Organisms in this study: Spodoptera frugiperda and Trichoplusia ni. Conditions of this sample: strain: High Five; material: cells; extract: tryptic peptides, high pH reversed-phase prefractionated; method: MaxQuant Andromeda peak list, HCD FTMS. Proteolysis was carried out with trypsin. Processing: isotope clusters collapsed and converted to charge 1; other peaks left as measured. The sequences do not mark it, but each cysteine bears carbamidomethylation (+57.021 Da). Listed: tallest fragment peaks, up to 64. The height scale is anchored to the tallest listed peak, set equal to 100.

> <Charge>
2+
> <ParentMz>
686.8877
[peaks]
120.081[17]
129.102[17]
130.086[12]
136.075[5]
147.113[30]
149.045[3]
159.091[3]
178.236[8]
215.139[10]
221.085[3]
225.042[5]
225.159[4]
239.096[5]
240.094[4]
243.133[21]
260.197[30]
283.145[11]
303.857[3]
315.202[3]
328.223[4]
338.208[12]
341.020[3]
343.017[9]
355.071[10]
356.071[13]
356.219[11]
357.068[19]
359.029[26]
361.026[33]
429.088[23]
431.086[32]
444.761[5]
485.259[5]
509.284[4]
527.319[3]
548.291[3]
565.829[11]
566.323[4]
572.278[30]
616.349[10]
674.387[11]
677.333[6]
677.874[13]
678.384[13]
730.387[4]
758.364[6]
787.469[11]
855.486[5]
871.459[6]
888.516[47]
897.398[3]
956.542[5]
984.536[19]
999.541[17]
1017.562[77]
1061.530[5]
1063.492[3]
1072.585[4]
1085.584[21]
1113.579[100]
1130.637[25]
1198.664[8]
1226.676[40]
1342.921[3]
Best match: [+27.9949]-ITLETLREEIK (confidence 0.80)
Neutral mass: 1371.761 Da
Matched peaks: b9 (1113.579) | y8 (1017.562) | y7 (888.516) | b10 (1226.676) | y1 (147.113) | y2 (260.197) | y9 (1130.637) | a9 (1085.584) | b2 (243.133) | b8 (984.536) | y1-H2O (129.102) | y8-H2O (999.541) | y1-NH3 (130.086) | b3-H2O (338.208) | b3 (356.219) | y6 (787.469) | y5 (674.387) | y9(2+) (565.829) | y10(2+) (616.349) | a2 (215.139) | a10 (1198.664) | b7 (855.486) | y7(2+) (444.761) | b4 (485.259) | a8 (956.542) | y8(2+) (509.284) | a3 (328.223) | b9-H2O(2+) (548.291)